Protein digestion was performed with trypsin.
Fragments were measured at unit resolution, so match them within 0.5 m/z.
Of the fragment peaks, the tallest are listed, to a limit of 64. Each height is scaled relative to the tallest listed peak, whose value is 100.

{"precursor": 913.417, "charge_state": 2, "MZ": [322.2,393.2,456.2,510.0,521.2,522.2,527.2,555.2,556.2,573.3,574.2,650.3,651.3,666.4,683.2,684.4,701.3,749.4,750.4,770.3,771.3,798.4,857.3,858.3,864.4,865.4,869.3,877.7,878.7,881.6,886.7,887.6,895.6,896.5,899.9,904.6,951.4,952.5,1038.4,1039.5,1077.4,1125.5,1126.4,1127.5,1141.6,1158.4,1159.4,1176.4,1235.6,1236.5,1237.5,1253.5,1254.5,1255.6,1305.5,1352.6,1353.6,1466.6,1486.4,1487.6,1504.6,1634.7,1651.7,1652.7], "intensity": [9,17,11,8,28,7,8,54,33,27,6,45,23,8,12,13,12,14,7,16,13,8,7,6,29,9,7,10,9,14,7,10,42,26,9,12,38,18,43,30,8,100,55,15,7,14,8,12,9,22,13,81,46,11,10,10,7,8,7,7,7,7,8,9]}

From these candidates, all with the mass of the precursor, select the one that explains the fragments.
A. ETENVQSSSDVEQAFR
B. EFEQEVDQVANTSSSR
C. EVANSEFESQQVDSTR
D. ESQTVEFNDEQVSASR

It is A, ETENVQSSSDVEQAFR. Matched b and y ions stand at 20 for A, 3 for B, 1 for C and 1 for D.

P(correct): 99%
Labelled peaks:
1125.5: y10
1253.5: y11
1126.4: y10+i
555.2: b5-18
1254.5: y11+i
650.3: y5
1038.4: y9
951.4: y8
1039.5: y9+i
864.4: y7
521.2: y4
573.3: b5
651.3: y5+i
1236.5: y11-17
952.5: y8+i
393.2: y3
770.3: b7-18
749.4: y6
1158.4: b11-18
1237.5: y11-17+i
904.6: precursor-18^2
683.2: b6-18
1176.4: b11
701.3: b6
456.2: b4-18
1352.6: y12
1305.5: b12
1652.7: b15+i
865.4: y7+i
322.2: y2
1235.6: y11-18
1651.7: b15
1466.6: y13
798.4: y14^2
1077.4: b10
1504.6: b14
1634.7: b15-17
1487.6: b14-17
1353.6: y12+i
750.4: y6+i
857.3: b8-18
522.2: y4+i
574.2: b5+i